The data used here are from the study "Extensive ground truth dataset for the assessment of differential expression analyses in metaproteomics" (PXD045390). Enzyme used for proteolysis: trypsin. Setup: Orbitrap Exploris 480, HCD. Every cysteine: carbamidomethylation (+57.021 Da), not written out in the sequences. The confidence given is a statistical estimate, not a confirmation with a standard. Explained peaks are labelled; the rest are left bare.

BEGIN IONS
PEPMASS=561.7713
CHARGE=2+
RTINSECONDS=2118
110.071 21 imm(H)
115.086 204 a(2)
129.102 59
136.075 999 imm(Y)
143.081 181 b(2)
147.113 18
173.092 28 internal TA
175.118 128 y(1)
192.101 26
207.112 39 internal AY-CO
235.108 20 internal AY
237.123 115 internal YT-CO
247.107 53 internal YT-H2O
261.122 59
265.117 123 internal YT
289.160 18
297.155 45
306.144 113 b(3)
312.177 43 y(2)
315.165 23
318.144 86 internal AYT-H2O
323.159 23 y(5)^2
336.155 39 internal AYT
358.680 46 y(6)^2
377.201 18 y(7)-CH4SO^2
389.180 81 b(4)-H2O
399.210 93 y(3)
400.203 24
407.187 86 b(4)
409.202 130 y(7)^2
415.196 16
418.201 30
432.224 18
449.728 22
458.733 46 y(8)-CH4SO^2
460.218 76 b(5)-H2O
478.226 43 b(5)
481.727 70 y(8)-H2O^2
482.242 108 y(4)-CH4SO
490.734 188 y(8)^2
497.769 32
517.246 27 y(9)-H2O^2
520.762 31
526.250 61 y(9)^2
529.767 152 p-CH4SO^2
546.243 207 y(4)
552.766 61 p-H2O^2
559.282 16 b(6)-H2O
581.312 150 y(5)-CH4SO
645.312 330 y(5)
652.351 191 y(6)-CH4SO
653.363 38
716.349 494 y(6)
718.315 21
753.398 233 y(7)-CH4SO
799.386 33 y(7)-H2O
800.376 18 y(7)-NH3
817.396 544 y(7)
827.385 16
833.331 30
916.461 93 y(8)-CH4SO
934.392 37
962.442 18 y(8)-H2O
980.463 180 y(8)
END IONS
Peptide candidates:
  AAYTAVM[Oxidation]SHR	high
Monoisotopic mass: 1121.5288 Da
Matched intensity: 91%
Precursor neutral mass: 1121.528 Da